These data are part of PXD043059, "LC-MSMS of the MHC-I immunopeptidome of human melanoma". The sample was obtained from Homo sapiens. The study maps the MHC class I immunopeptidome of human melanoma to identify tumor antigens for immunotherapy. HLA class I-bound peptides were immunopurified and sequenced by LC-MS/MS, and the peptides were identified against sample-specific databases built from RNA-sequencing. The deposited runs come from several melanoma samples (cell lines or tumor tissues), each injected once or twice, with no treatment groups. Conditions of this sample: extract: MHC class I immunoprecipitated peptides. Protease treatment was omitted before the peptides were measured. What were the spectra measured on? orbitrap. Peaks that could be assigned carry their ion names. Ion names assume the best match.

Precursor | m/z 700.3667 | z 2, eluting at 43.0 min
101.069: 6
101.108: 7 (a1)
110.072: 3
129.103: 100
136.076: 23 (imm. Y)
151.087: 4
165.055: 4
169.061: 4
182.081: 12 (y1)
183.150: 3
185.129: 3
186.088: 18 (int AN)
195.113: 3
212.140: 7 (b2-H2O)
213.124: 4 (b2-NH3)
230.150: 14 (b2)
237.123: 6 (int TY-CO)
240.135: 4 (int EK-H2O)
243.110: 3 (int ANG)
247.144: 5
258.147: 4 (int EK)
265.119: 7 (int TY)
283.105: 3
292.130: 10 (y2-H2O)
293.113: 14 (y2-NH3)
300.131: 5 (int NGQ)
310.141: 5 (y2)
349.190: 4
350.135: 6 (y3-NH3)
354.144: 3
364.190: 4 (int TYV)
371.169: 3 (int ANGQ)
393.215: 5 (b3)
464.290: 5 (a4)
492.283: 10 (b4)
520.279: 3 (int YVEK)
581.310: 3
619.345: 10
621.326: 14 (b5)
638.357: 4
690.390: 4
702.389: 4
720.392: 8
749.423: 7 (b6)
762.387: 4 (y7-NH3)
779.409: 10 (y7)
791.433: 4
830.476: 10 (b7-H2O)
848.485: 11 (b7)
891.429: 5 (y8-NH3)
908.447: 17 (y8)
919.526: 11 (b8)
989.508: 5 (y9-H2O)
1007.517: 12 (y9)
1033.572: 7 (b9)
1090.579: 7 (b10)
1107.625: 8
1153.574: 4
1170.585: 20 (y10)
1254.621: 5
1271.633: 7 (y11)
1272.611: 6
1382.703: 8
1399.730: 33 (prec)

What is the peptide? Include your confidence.
KTYVEKVANGQY (99%)

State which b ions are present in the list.
b2, b3, b4, b5, b6, b7, b8, b9 and b10.

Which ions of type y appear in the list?
y1, y2, y7, y8, y9, y10 and y11.